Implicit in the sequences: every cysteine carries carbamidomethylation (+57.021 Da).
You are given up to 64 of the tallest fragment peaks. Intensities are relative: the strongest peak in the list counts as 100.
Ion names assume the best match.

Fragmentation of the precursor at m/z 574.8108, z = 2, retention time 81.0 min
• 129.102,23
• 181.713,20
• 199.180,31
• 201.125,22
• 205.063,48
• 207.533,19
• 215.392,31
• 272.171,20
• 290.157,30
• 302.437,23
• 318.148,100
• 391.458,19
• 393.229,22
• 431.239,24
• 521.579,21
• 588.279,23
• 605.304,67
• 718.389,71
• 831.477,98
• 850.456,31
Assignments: 393.229 -> y3, 605.304 -> y5, 718.389 -> y6, 831.477 -> y7, 205.063 -> b2, 318.148 -> b3, 431.239 -> b4, 588.279 -> y5-NH3, 290.157 -> a3
Top candidate: M[Oxidation]GIIIPDFAR
Confidence: 99%
Other candidates: n/a
Chemical formula: C52H85N13O14S
Share of listed intensity explained: 65%
Bond coverage: 5 of 9
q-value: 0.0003
Observed mass: 1147.607 Da

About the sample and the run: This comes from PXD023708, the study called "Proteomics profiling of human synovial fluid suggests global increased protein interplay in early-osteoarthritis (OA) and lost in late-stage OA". Derived from Homo sapiens. Conditions of this sample: material: synovial fluid; clinical group: knee osteoarthritis. The proteins underwent trypsin digestion. Instrument used: Q Exactive HF-X. Fragmentation used: HCD.